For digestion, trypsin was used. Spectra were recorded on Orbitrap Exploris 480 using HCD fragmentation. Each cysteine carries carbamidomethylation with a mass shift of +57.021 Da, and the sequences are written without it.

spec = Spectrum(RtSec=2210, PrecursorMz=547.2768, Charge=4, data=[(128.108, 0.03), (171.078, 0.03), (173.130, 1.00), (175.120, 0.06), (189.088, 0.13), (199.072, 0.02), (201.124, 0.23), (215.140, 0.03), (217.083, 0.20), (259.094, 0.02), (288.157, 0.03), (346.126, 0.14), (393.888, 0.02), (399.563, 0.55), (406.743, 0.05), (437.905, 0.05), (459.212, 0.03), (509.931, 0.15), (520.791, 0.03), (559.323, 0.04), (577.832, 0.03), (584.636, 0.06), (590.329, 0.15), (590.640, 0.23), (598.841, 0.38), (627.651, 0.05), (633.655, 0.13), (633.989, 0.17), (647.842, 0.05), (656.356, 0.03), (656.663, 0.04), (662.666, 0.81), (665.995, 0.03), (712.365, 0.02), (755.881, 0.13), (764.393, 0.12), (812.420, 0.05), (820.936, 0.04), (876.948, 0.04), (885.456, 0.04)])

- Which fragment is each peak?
  175.12 y1 +R; 559.32 y5; 406.74 y7++ +PR; 598.84 y10++ +PMR; 399.56 y10+++; 656.36 y11++ +D; 437.91 y11+++; 764.39 y13++ +SE; 509.93 y13+++; 820.94 y14++ +I; 885.46 y15++ +E; 590.64 y15+++; 633.66 y16+++ +E; 662.67 y17+++ +S; 201.12 b2 +SL; 288.16 b3 +S; 590.33 y10-NH3++; 647.84 y11-NH3++; 712.37 y12-NH3++; 755.88 y13-NH3++; 812.42 y14-NH3++; 876.95 y15-NH3++; 173.13 a2; 189.09 int. SE-CO; 199.07 int. SE-H2O; 217.08 int. SE; 259.09 int. EE; 346.13 int. SEE; 459.21 int. LSEE; 633.99 y16+++ M+1

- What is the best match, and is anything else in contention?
  SLSEEISEDPMRPRPSSLR
P(correct): 0.99

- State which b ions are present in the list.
  b2 and b3.

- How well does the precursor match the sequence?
  A theoretical m/z of 547.2772 puts the error at -0.7 ppm.

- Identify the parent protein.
  AT-rich interactive domain-containing protein 4A isoform X2 (LOC113504862, A0A7E5WQX1), residues 934 to 952.

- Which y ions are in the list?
  y1, y5, y7, y10, y11, y13, y14, y15, y16 and y17.